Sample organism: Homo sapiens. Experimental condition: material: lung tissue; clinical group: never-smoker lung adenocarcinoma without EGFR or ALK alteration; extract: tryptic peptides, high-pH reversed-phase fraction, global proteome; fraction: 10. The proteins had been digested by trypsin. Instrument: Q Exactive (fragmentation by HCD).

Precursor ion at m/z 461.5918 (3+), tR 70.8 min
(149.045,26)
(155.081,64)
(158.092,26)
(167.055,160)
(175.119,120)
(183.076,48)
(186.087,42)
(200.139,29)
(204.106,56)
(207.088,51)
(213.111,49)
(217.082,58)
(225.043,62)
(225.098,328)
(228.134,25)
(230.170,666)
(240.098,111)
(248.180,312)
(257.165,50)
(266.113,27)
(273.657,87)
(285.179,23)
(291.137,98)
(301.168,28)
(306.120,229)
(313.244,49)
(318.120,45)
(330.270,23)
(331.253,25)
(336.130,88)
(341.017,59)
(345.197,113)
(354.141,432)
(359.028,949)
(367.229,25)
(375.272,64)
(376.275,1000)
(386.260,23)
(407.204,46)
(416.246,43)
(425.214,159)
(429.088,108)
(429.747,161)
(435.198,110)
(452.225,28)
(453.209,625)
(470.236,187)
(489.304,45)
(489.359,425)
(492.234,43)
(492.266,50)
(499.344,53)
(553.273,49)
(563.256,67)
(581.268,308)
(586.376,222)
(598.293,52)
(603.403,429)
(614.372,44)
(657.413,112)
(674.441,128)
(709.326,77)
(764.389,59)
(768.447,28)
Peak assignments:
m/z 376.275: y1
m/z 489.359: y2
m/z 603.403: y3
m/z 674.441: y4
m/z 225.098: b2
m/z 354.141: b3
m/z 453.209: b4
m/z 581.268: b5
m/z 291.137: b5^2+
m/z 709.326: b6
m/z 586.376: y3-NH3
m/z 657.413: y4-NH3
m/z 207.088: b2-H2O
m/z 336.130: b3-H2O
m/z 435.198: b4-H2O
m/z 563.256: b5-H2O
m/z 425.214: a4
m/z 553.273: a5
m/z 158.092: AN-CO internal
m/z 186.087: AN internal
m/z 200.139: VQ-CO internal
m/z 217.082: SE internal
m/z 228.134: VQ internal
m/z 230.170: tag ion
Leading candidate: HSEVQQANLK[TMT6plex] (secure)
Modified residues: a TMT 6/10/11-plex tag on K10
Theoretical neutral mass: 1381.7517 Da
Bond coverage: 8 of 9
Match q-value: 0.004
From protein: Coatomer subunit beta' (COPB2, P35606)
Species: Homo sapiens
Measured neutral mass: 1381.754 Da
Order taken from the database: H1-S2